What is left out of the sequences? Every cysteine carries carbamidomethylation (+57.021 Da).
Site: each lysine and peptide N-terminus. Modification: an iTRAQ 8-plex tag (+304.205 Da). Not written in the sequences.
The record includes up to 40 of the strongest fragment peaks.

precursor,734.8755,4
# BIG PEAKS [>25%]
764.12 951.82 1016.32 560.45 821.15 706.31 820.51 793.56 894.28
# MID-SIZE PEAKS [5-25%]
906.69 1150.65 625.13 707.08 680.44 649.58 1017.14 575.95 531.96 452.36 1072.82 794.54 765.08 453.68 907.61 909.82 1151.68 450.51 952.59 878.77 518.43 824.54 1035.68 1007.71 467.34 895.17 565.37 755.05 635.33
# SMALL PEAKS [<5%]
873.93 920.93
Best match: M[Oxidation]LDLLEDFLDYEGYKYER
How sure: 0.99
Not ruled out: none
Formula: C120[13C]14H202N28[15N]2O41S; Precursor mass error: -1.6 ppm; Explained intensity: 80%; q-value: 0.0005; Observed mass: 2935.473 Da; Order taken from the database: D10-Y11, Y16-R18
Peak labels:
y3: 467.34
y4++: 450.51
y5++: 531.96
y6++: 560.45
y7++: 625.13
y9++: 764.12
y10++: 820.51
y11++: 894.28
y12++: 951.82
y13++: 1016.32
y14++: 1072.82
b1: 452.36
b2: 565.37
b3: 680.44
b4: 793.56
b5: 906.69
b6: 1035.68
b6++: 518.43
b7: 1150.65
b7++: 575.95
b8++: 649.58
b9++: 706.31
b12++: 909.82
b4 M+1: 794.54
b5 M+1: 907.61
b7 M+1: 1151.68

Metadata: The material is from Rattus rattus. Recorded for this sample: material: INS-1E insulinoma cells; strain: INS-1E. Protein digestion was performed with trypsin. MS instrument: LTQ Orbitrap Velos | fragmentation: CID. Fragment m/z values are accurate only to about 0.5.